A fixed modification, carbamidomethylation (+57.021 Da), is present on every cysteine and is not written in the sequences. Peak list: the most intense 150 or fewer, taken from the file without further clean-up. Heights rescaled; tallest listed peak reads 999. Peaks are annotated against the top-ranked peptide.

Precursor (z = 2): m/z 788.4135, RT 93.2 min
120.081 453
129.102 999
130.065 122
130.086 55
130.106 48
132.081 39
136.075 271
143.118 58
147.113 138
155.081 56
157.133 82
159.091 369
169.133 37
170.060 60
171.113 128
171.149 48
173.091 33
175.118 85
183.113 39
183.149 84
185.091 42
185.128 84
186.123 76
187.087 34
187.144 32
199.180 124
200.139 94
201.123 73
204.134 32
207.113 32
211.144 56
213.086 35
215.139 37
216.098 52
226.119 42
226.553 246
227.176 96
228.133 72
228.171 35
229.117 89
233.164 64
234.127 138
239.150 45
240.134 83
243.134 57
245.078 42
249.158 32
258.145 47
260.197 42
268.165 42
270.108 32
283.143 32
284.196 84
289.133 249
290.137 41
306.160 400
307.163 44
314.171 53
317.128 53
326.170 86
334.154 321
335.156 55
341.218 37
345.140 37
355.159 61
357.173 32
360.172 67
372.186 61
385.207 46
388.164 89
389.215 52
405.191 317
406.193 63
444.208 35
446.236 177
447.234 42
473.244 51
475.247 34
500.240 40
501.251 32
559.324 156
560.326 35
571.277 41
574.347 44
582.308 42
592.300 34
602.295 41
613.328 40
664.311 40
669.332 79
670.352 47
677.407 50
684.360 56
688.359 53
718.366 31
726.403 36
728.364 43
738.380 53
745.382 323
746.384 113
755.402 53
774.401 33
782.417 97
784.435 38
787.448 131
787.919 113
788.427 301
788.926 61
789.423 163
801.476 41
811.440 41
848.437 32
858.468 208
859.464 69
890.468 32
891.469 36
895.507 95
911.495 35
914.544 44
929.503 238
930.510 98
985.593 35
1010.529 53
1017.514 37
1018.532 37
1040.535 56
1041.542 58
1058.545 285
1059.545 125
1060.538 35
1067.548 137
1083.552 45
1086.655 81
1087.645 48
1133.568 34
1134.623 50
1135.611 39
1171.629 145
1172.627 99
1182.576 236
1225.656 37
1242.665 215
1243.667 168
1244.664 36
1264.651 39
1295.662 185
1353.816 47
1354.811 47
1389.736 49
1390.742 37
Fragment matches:
  147.113 y1
  389.215 y3
  446.236 y4
  559.324 y5
  688.359 y6
  745.382 y7
  858.468 y8
  929.503 y9
  1058.545 y10
  1171.629 y11
  1242.665 y12
  1389.736 y13
  334.154 b2
  405.191 b3
  129.102 y1-H2O
  130.086 y1-NH3
  258.145 y2-NH3
  372.186 y3-NH3
  670.352 y6-H2O
  911.495 y9-H2O
  1040.535 y10-H2O
  613.328 y12-NH3++
  306.160 a2
  314.171 AIE internal
  357.173 GEIG internal
  385.207 AIEA internal
  120.081 imm F
  159.091 imm W
  130.106 y1-H2O 13C
  307.163 a2 13C
  335.156 b2 13C
  406.193 b3 13C
  560.326 y5 13C
  746.384 y7 13C
  859.464 y8 13C
  930.510 y9 13C
  1041.542 y10-H2O 13C
  1059.545 y10 13C
  1172.627 y11 13C
  1243.667 y12 13C
  1244.664 y12 13C2
  1390.742 y13 13C
Putative IDs:
* WFAIEALGEIGNQK (very strong)
Calculated monoisotopic mass: 1574.8093 Da; Precursor mass error: +2.0 ppm; Bond coverage: 12 of 13; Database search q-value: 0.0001; Neutral mass: 1574.812 Da

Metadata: The analysed material came from Fervidobacterium pennivorans DSM 9078. The sample was digested using trypsin. The mass spectrometer used for acquisition was Orbitrap Exploris 480.